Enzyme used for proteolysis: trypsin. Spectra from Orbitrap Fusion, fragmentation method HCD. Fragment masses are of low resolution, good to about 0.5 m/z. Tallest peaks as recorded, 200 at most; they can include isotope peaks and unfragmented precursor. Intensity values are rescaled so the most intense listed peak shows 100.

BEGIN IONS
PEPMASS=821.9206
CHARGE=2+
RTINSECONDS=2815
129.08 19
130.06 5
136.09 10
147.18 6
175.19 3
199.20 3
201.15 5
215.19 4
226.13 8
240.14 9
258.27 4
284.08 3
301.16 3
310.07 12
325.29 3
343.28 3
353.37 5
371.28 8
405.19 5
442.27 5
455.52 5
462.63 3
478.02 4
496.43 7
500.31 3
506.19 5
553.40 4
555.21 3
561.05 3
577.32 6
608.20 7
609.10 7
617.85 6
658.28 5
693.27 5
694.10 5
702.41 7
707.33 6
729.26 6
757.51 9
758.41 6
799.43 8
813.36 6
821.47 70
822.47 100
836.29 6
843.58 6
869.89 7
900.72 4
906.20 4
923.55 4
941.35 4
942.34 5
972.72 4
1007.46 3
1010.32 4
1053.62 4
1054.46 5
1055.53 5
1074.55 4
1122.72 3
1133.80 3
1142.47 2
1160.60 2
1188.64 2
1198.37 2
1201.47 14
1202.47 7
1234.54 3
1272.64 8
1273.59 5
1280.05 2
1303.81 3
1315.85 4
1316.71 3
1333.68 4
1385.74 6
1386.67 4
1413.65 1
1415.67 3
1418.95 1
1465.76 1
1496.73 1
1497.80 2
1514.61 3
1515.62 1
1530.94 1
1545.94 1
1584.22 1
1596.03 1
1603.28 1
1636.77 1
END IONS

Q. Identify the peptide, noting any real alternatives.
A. KELAFLDDSNTVYK
Match confidence: firm, 99%

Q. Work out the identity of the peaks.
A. y1-H2O 129.08, immonium Y 136.09, y1 147.18, b2-H2O 240.14, b2 258.27, y2 310.07, a3 343.28, b3-H2O 353.37, b3 371.28, b4 442.27, b11^2 617.85, b6 702.41, b7-H2O 799.43, precursor-H2O^2 813.36, y8 941.35, y9 1054.46, y10 1201.47, y10+i 1202.47, b11 1234.54, y11 1272.64, y11+i 1273.59, b12 1333.68, y12 1385.74, y12+i 1386.67

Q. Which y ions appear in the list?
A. y1, y2, y8, y9, y10, y11 and y12.

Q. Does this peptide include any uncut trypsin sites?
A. No cut occurred after K1, so the count is 1.

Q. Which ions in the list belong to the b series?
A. b2, b3, b4, b6, b11 and b12.